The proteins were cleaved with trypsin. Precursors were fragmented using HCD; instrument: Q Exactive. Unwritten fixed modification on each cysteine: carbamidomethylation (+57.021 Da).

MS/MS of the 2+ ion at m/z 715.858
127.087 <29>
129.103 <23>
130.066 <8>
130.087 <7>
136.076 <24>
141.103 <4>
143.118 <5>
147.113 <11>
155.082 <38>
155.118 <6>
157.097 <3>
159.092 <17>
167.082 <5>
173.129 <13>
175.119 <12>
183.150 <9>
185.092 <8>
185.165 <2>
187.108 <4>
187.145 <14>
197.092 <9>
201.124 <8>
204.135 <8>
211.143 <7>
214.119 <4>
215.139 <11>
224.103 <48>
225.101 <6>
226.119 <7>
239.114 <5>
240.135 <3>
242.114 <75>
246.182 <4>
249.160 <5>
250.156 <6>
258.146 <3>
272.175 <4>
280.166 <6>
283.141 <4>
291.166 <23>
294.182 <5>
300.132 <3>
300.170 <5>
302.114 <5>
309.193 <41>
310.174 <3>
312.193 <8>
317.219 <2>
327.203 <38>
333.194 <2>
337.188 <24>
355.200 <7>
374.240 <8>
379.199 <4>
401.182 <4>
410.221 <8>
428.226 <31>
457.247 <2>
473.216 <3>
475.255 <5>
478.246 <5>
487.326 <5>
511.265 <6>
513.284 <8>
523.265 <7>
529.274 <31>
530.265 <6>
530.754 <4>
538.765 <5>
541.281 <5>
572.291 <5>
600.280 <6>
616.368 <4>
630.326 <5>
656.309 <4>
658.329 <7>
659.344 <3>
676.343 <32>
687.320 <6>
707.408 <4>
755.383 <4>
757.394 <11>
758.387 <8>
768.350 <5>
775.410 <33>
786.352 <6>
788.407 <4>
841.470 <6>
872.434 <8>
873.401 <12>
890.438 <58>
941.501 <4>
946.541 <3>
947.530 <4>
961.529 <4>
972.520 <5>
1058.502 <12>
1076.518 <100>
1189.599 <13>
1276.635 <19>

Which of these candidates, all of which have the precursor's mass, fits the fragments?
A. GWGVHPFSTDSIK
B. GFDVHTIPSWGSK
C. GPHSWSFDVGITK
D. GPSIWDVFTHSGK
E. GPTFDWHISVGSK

The answer is D, GPSIWDVFTHSGK. Totals of matched b and y ions: 1 for A, 2 for B, 3 for C, 17 for D and 5 for E.

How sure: almost certain
Matched peaks:
a2 127.087
y1-H2O 129.103
y1-NH3 130.087
y1 147.113
b2 155.082
int PS-CO 157.097
imm. W 159.092
int PS-H2O 167.082
int SI-CO 173.129
int PS 185.092
y2-NH3 187.108
int SI 201.124
y2 204.135
a3 214.119
b3-H2O 224.103
int TH 239.114
b3 242.114
int IW-CO 272.175
y3 291.166
int IW 300.170
int WD 302.114
a4 327.203
b4-H2O 337.188
b4 355.200
int WDV 401.182
y4 428.226
int FTHS 473.216
y5-H2O 511.265
a5 513.284
b5-H2O 523.265
y5 529.274
y9²⁺ 538.765
b5 541.281
b6 656.309
y6-H2O 658.329
y6 676.343
y7-H2O 757.394
y7-NH3 758.387
y7 775.410
y8-H2O 872.434
y8 890.438
y9-H2O 1058.502
y9 1076.518
y10 1189.599
y11 1276.635